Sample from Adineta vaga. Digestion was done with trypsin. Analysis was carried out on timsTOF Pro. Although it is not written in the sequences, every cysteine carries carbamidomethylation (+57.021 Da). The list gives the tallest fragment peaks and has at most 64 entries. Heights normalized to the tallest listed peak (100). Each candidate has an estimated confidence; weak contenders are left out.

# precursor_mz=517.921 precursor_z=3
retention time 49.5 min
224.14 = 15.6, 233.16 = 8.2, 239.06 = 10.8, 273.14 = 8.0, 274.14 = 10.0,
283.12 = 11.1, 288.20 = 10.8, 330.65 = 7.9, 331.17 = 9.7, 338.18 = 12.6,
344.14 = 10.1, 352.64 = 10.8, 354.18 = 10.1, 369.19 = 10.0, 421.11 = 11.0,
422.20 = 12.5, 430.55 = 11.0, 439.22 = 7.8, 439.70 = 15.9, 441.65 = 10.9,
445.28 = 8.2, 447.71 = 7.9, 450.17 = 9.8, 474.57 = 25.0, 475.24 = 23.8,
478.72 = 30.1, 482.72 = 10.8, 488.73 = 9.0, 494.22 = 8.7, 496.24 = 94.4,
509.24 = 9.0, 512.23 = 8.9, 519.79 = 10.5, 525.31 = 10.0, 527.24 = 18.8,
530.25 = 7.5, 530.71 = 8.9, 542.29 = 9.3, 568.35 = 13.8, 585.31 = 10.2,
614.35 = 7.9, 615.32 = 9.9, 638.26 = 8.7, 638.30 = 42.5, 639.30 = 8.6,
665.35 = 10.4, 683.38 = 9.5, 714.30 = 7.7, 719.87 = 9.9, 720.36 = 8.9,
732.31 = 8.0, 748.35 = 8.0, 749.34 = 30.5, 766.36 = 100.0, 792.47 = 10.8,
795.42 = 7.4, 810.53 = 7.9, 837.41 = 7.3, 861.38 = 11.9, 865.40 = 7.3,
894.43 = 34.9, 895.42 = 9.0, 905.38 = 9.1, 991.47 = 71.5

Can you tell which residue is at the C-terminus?
R, arginine.

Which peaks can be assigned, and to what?
338.18 is y2 +YR, 475.24 is y3 +H, 638.30 is y4 +Y, 766.36 is y5 +Q, 447.71 is y6++ +Q, 991.47 is y7 +P, 496.24 is y7++

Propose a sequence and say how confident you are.
* NWFIPQQYHYR, probability 0.99

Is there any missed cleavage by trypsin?
Zero.